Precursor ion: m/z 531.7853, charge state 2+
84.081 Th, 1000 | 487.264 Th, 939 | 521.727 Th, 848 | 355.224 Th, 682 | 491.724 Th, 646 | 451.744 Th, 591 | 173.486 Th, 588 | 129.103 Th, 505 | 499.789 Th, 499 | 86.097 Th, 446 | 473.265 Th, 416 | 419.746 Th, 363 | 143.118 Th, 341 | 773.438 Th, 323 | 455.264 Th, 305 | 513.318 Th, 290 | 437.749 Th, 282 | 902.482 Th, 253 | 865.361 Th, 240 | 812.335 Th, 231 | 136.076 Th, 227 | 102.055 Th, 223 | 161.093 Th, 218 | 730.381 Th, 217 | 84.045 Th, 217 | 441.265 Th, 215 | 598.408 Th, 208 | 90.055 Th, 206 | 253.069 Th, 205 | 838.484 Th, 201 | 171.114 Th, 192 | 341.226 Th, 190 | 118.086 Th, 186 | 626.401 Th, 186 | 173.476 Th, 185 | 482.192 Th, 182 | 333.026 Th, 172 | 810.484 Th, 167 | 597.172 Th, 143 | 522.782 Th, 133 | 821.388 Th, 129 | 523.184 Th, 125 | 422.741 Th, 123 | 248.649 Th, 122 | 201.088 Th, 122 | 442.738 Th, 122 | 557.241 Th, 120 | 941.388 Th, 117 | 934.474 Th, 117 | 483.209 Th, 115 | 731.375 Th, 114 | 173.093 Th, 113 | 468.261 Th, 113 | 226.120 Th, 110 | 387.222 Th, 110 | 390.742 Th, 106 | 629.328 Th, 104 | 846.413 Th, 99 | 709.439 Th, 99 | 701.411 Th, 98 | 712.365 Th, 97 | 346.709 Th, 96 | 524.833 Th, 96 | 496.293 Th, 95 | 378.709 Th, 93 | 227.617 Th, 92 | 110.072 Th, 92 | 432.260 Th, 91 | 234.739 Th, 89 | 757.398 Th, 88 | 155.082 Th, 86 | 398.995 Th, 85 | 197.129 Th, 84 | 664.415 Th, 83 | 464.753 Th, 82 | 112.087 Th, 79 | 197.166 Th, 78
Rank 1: KLRDLM(ox)EAA
Confidence in the match: 99%
Chemical formula: C44H79N13O15S
Precursor mass error: +2.0 ppm
Share of listed intensity explained: 40%
Backbone bonds with an ion: 7 of 8
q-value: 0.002
Source protein: Midasin (MDN1, Q9NU22)
Location: 144-152
Organism: Homo sapiens
Order not fixed by the main ion series: R3-D4
Assignments: imm. E-H2O at 84.045, imm. K-NH3 at 84.081, imm. L/I at 86.097, y1 at 90.055, imm. E at 102.055, imm. R-NH3 at 112.087, y2 at 161.093, b4-NH3 2+ at 248.649, b6-NH3 2+ at 378.709, b6 2+ at 387.222, b7-H2O 2+ at 442.738, b7 2+ at 451.744, b8 2+ at 487.264, b4-NH3 at 496.293, precursor-CH4SO 2+ at 499.789, b4 at 513.318, precursor-H2O 2+ at 522.782, a5 at 598.408, b5 at 626.401, b6-CH4SO at 709.439, b6 at 773.438, y7 at 821.388, b7-CH4SO at 838.484, b7 at 902.482, y8 at 934.474

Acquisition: The sample was sourced from Homo sapiens. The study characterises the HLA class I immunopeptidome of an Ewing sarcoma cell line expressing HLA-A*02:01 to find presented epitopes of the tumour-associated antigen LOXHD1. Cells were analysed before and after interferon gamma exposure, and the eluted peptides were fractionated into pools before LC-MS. Conditions of this sample: run type: fraction series; strain: SK-N-MC expressing HLA-A*02:01; material: cells; health: Ewing sarcoma; treatment: interferon gamma; dose: 100 IU/mL; time: 24 h; extract: HLA class I peptides (bb7.2 immunoprecipitation); fraction: 8. Peptides analyzed as is, no protease digest. Data were collected with HCD fragmentation on Orbitrap Fusion.